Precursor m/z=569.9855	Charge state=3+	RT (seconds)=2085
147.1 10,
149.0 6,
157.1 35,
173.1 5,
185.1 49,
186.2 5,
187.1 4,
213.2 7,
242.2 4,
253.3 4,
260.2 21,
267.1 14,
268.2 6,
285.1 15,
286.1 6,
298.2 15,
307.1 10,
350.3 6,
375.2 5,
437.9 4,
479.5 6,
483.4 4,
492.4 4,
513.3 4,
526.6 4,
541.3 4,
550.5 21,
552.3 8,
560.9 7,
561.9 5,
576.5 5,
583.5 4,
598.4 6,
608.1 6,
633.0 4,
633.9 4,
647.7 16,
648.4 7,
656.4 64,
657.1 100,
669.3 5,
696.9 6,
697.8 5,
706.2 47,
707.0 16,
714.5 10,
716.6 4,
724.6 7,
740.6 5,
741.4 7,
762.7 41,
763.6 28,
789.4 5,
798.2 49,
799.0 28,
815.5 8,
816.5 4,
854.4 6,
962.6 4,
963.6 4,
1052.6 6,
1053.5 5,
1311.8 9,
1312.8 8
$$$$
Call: IAIVPDHFTPNKDIK (prob. 99%)
Modified residues: none
Monoisotopic mass: 1706.9356 Da
Error: -0.5 ppm
Cleavages seen: 11 of 14
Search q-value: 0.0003
What each peak is:
y1: 147.1
a2: 157.1
b2: 185.1
y2-H2O: 242.2
y2: 260.2
b3: 298.2
y3: 375.2
y9++: 550.5
y11-H2O++ or y11-NH3++: 647.7
y11++: 656.4
y12-H2O++: 696.9
y12++: 706.2
y6: 714.5
y13++: 762.7
y14++: 798.2
y7: 815.5
y7 isotope: 816.5
y8: 962.6
y11: 1311.8
y11 isotope: 1312.8

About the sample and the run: Experimental condition: organism: Ruminiclostridium cellulolyticum + Desulfovibrio vulgaris + Methanospirillum hungatei + Methanosaeta concilii; strain: H10 + Hildenborough + JF-1 + GP6; material: cells (quad-culture cell pellet); medium: modified VM medium with 10 g/L cellulose. Enzyme used for proteolysis: trypsin. Instrument: LTQ Orbitrap Elite (fragmentation by HCD). Fragment masses are of low resolution, good to about 0.5 m/z.